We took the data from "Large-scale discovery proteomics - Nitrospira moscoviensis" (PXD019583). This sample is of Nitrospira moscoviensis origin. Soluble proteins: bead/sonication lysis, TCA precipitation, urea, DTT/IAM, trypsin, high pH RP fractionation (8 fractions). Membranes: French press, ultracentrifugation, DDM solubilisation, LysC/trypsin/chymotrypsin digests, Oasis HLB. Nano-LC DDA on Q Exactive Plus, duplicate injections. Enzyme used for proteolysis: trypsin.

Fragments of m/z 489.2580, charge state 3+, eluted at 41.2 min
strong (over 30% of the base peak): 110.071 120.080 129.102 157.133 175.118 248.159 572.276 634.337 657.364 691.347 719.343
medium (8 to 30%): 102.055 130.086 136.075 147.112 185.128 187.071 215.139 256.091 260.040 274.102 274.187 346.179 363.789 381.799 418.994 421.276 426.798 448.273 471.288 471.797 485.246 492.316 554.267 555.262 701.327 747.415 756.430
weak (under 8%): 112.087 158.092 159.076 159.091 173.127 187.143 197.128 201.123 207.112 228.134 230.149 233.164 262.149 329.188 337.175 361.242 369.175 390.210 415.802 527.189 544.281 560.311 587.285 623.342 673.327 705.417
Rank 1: QRAESFLGESITK
Probability: 99%
Molecular formula: C63H104N18O22
Monoisotopic mass: 1464.7573 Da
Cleavages seen: 8 of 12
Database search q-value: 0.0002
Observed mass: 1464.752 Da
Order taken from the database: Q1-E4, G8-E9
What each peak is: {"imm(E)": 102.055, "imm(R-NH3)": 112.087, "imm(F)": 120.080, "y1-H2O": 129.102, "y1-NH3": 130.086, "y1": 147.112, "y2-H2O": 230.149, "y2": 248.159, "internal GES-H2O": 256.091, "internal GES": 274.102, "y3": 361.242, "y4": 448.273, "b4": 485.246, "a5": 544.281, "b5-H2O": 554.267, "b5": 572.276, "y6": 634.337, "a6": 691.347, "b6-H2O": 701.327, "b6": 719.343, "y7": 747.415}